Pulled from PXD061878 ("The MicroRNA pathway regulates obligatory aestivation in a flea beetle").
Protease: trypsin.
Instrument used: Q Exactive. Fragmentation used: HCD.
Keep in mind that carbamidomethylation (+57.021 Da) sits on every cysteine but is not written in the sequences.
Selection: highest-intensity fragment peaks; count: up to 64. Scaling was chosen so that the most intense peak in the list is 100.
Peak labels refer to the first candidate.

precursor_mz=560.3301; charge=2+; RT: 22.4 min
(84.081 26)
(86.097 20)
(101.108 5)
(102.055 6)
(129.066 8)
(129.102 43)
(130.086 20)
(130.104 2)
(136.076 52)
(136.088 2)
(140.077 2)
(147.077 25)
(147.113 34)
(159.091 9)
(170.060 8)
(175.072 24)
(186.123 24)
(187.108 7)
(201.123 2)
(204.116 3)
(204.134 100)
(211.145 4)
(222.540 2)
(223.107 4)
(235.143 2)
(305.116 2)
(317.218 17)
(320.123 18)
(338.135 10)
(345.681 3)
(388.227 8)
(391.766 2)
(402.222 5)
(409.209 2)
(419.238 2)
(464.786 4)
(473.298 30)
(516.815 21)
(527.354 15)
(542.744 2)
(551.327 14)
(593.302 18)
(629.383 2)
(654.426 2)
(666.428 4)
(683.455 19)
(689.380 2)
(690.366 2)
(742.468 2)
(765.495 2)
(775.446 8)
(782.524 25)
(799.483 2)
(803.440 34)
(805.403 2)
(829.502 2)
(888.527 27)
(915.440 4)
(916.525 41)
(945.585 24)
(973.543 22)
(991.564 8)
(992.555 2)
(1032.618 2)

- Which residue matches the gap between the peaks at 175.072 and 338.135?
  Between the peaks lies a gap of 163.063, matching tyrosine (Y), for which the residue mass is 163.063.

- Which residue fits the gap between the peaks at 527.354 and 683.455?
  A difference of 156.101 is observed; it matches arginine (R), residue mass 156.101.

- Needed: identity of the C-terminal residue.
  K (lysine).

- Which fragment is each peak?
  {"84.08": "imm. K-NH3", "86.10": "imm. L/I", "101.11": "imm. K", "129.10": "y1-H2O", "130.09": "y1-NH3", "130.10": "y1-H2O 13C", "136.08": "imm. Y", "147.08": "a2", "147.11": "y1", "175.07": "b2", "186.12": "y2-H2O", "187.11": "y2-NH3", "204.13": "y2", "211.15": "int. PL", "317.22": "y3", "320.12": "b3-H2O", "338.14": "b3", "345.68": "b6^2", "391.77": "y7^2", "402.22": "b7^2", "419.24": "int. YVR", "464.79": "y8-NH3^2", "473.30": "y8^2", "516.82": "y9^2", "527.35": "y5", "551.33": "prec-H2O^2", "593.30": "b5", "666.43": "y6-NH3", "683.46": "y6", "765.50": "y7-NH3", "775.45": "a7", "782.52": "y7", "803.44": "b7", "888.53": "a8", "916.53": "b8", "945.59": "y8", "973.54": "b9", "1032.62": "y9"}

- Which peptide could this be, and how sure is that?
  * SSYVRPLIGK (very high)

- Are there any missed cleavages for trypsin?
  No.